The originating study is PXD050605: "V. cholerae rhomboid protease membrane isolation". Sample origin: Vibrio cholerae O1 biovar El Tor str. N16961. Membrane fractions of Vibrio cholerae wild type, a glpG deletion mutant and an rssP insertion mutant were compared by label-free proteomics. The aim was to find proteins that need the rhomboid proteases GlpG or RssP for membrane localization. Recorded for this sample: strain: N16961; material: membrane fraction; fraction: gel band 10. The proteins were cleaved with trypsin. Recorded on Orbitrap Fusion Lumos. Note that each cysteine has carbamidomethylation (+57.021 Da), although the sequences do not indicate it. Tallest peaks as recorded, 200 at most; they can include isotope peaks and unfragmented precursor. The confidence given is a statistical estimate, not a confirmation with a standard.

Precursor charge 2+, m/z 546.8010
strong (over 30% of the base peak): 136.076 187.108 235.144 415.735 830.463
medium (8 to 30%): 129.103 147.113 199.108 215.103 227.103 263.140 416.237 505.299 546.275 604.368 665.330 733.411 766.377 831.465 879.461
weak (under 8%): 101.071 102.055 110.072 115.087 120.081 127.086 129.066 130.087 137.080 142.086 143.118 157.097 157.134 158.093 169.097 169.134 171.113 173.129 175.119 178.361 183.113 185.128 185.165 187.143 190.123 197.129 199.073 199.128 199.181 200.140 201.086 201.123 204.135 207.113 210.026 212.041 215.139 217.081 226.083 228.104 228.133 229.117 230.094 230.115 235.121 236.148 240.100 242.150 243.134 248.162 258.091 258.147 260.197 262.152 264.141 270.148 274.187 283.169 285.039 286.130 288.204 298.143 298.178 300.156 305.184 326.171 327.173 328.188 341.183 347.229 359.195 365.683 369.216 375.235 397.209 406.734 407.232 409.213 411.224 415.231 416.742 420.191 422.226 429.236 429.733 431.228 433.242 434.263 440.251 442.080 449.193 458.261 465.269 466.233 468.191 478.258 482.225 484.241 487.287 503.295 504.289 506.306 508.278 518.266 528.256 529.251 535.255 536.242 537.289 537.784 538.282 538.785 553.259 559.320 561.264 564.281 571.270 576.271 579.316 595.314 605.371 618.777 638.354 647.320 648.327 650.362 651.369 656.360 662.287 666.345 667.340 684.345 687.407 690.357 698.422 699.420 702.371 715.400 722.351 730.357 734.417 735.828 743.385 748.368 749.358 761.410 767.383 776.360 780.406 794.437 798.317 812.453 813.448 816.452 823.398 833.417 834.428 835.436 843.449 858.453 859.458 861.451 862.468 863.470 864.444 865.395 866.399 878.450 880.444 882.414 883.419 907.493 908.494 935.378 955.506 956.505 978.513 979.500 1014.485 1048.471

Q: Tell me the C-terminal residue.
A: It is lysine (K).

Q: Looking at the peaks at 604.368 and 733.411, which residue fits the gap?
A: Gap: 129.043 | Match: glutamate (E) | Residue mass: 129.043

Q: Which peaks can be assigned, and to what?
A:
imm. E: 102.06
y1-H2O: 129.10
y1-NH3: 130.09
imm. Y: 136.08
imm. Y isotope: 137.08
internal VA-CO: 143.12
y1: 147.11
internal VP-CO: 169.13
internal VA: 171.11
internal SL-CO: 173.13
internal SL-H2O: 183.11
internal VP: 197.13
internal PE-CO: 199.11
internal SL: 201.12
internal PE: 227.10
internal PE isotope: 228.10
internal EV: 229.12
a2: 235.14
a2 isotope: 236.15
internal VAS: 258.15
y2: 260.20
b2: 263.14
b2 isotope: 264.14
internal EVA: 300.16
internal VPE: 326.17
internal VPE isotope: 327.17
y3: 347.23
internal ASSL: 359.20
internal PEVA: 397.21
y8-H2O++: 406.73
y8++: 415.74
y8++ isotope: 416.24
y8++ 2nd isotope: 416.74
y4: 434.26
y9++: 465.27
internal PEVAS: 484.24
y5-H2O: 487.29
y5: 505.30
y5 isotope: 506.31
internal PEVASS: 571.27
y6: 604.37
y6 isotope: 605.37
y7-H2O: 715.40
y7: 733.41
y7 isotope: 734.42
y8-H2O: 812.45
y8: 830.46
y8 isotope: 831.47

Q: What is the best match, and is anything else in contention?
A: {"YVPEVASSLK": "99%"}